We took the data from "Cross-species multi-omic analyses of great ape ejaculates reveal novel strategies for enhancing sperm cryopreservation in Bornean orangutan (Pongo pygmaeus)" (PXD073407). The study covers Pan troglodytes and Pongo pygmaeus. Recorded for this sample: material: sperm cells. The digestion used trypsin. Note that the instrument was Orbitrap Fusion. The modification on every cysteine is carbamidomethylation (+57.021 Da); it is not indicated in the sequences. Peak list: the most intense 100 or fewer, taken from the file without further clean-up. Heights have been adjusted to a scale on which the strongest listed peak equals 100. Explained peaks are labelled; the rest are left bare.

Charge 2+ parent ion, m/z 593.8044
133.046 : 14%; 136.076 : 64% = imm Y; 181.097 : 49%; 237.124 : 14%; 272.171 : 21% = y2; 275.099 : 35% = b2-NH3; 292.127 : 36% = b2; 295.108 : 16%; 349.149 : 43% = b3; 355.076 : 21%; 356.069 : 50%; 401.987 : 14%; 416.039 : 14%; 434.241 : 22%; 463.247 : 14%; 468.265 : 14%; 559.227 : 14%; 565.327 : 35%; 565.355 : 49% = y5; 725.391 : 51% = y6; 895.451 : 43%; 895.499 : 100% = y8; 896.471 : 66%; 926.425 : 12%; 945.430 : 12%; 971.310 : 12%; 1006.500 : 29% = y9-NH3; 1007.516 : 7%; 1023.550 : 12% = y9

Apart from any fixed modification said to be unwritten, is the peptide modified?
No, none.

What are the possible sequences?
#1 YQGLCPPVPR: 99%

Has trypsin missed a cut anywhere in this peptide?
Missed sites: 0.

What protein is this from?
Angiotensin-converting enzyme (ACE, Q9GLN7, Pan troglodytes), residues 1095 to 1104.